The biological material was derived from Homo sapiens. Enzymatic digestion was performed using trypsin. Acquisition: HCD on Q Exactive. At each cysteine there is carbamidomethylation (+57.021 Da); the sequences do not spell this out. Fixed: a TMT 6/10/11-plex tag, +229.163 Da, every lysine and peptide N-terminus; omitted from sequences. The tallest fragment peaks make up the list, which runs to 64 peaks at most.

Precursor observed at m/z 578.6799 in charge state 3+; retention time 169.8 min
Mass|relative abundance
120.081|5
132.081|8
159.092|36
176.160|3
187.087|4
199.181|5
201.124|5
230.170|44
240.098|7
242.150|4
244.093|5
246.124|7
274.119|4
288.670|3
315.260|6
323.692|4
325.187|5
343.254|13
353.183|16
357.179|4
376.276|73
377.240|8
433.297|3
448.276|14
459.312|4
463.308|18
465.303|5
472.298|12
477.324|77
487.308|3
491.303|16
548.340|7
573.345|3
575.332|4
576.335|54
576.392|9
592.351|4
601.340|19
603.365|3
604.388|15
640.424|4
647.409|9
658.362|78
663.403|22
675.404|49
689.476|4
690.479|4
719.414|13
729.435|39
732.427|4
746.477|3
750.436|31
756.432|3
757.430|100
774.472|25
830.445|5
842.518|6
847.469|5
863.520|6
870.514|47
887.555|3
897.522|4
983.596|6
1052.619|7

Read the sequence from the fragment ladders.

The neutral mass of the precursor (m/z 578.6799, 3+) is 1733.018 Da.

y ions: C-terminus first, starting mass water plus a proton (19.018):
y1 376.276: +357.258 = K(+229.16)
y2 491.303: +115.027 = D
y3 604.388: +113.085 = L/I
y4 719.414: +115.026 = D
y5 847.469: +128.055 = Q
Final y -> MH+: 886.56 = an unresolved gap

From a start of one proton (1.007), the b ions read from the N-terminal end:
b1 377.240: +376.233 = F with the terminal +229.16
b2 448.276: +71.036 = A
b3 576.335: +128.059 = Q
b4 675.404: +99.069 = V
b5 774.472: +99.068 = V
b6 887.555: +113.083 = L/I

Sequence matched: FAQVVLQDLDK (theoretical mass 1733.013 Da). The masses do not tell L from I, so that choice is not read from the ladders.

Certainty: confident
Marked peaks:
imm(F) 120.081
cleaved tag 230.170
internal LQ 242.150
internal QD 244.093
internal LQD 357.179
y1 376.276
b1 377.240
b2 448.276
y2 491.303
a3 548.340
b3 576.335
y3 604.388
a4 647.409
b4 675.404
y4 719.414
a5 746.477
b5 774.472
y5-NH3 830.445
y5 847.469
b6 887.555
Likely interfering peptide: LEEGVLLSWTK, 3+, precursor 578.35. Ions: b2 472.298, y2 477.324, b3 601.340, b4 658.362, y3 663.403, y4 750.436, b5 757.430, y5 863.520, b6 870.514, b7 983.596